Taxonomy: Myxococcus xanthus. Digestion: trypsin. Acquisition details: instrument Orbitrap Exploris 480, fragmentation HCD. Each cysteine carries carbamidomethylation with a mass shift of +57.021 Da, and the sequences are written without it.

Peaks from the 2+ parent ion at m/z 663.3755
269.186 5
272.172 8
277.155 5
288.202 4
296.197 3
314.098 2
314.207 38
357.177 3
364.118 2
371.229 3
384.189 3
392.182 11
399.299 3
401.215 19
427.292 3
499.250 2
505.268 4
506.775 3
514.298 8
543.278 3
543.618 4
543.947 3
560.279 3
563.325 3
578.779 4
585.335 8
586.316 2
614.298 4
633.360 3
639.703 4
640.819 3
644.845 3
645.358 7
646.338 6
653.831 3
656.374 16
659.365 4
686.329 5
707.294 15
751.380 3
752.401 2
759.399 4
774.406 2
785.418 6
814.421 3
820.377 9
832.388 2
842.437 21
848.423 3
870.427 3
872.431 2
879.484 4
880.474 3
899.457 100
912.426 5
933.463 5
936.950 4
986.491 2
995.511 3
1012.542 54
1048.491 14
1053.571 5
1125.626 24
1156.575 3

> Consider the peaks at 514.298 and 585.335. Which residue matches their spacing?
Here the gap is 71.037, a match for alanine (A) with its residue mass of 71.037.

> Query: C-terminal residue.
Arginine, R.

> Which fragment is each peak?
401.215,y3 +PER
514.298,y4 +L
585.335,y5 +A
656.374,y6 +A
785.418,y7 +E
842.437,y8 +G
899.457,y9 +G
1012.542,y10 +I
506.775,y10 2+
1125.626,y11 +I
314.207,b3 +TVI
427.292,b4 +I
384.189,y3-NH3
995.511,y10-NH3
296.197,b3-H2O
399.299,a4
357.177,int IGGE

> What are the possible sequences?
TVIIGGEAALPER [99%]